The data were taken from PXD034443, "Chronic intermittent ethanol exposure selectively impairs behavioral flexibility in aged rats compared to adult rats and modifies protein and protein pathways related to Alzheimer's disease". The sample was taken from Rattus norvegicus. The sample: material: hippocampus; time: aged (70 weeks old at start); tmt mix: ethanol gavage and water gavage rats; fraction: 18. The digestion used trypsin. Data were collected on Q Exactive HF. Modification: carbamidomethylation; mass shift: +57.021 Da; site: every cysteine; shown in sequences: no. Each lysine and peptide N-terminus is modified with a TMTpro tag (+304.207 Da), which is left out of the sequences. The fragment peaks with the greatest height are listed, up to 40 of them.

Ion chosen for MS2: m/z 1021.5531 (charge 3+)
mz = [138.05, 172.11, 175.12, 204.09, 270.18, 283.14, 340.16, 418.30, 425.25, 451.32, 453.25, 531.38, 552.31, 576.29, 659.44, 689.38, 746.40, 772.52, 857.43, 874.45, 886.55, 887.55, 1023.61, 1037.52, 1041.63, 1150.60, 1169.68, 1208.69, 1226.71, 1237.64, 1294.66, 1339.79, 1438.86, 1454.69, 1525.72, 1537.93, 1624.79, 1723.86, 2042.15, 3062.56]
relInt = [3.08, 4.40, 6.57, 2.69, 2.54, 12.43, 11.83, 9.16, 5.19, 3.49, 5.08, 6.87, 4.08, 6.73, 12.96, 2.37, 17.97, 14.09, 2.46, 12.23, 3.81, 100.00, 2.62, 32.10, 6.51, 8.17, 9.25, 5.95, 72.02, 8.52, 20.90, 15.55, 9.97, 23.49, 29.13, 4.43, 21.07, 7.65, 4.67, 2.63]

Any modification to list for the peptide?
No, none to report.

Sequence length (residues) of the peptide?
25 residues long.

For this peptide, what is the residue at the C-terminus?
Arginine, symbol R.

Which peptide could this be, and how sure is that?
ILQLDPGQGLVVACGSIYQGLCQLR, probability 99%

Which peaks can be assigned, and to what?
887.55 = b5, 1226.71 = b9, 1037.52 = y8, 1525.72 = y13, 1454.69 = y12, 1624.79 = y14, 1294.66 = y11, 746.40 = y6, 1339.79 = b10, 772.52 = b4, 659.44 = b3, 283.14 = PGQ internal, 874.45 = y7, 340.16 = PGQG internal, 1438.86 = b11, 1169.68 = b8, 418.30 = b1, 1237.64 = y10, 1150.60 = y9, 1723.86 = y15, 531.38 = b2, 576.29 = y4, 175.12 = y1, 1041.63 = b7, 1208.69 = b9-H2O, 453.25 = PGQGL internal, 1537.93 = b12, 552.31 = PGQGLV internal, 1023.61 = b7-H2O, 857.43 = y7-NH3, 689.38 = y5

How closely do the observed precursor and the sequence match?
Taking 1021.5532 as the calculated m/z, the error equals -0.1 ppm.

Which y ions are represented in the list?
y1, y4, y5, y6, y7, y8, y9, y10, y11, y12, y13, y14 and y15.